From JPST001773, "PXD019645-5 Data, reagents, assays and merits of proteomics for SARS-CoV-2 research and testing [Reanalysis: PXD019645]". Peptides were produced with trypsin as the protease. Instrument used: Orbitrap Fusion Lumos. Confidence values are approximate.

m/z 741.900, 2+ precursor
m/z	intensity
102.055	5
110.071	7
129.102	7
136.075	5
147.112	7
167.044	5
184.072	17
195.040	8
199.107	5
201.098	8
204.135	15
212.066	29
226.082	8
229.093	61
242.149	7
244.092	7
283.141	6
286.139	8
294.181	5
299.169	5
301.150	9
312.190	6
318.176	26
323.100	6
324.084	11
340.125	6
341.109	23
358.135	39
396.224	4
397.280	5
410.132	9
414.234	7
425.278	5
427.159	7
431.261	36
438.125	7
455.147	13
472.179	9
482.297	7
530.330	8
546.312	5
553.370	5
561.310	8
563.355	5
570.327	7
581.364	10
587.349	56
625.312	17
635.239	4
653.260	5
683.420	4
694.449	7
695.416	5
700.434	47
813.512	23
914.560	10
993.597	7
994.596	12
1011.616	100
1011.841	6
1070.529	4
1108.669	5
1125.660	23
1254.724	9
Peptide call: NNENPTLLGVLNGK
Reliability: 0.99
Modified residues: none
Elemental formula: C63H107N19O22
Share of listed intensity explained: 76%
Cleavages seen: 12 of 13
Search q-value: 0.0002
Order not shown by the fragments: none
Explained peaks: 102.055 [immonium E], 129.102 [y(1)-H2O], 147.112 [y(1)], 199.107 [int PT], 201.098 [a(2)], 204.135 [y(2)], 212.066 [b(2)-NH3], 226.082 [int NE-H2O], 229.093 [b(2)], 244.092 [int NE], 294.181 [int PTL-H2O], 301.150 [y(3)-NH3], 312.190 [int PTL], 318.176 [y(3)], 340.125 [b(3)-H2O], 341.109 [b(3)-NH3], 358.135 [b(3)], 414.234 [y(4)-NH3], 425.278 [int PTLL], 431.261 [y(4)], 455.147 [b(4)-NH3], 472.179 [b(4)], 482.297 [int PTLLG], 530.330 [y(5)], 570.327 [y(6)-NH3], 581.364 [int PTLLGV], 587.349 [y(6)], 700.434 [y(7)], 813.512 [y(8)], 914.560 [y(9)], 993.597 [y(10)-H2O], 994.596 [y(10)-NH3], 1011.616 [y(10)], 1125.660 [y(11)]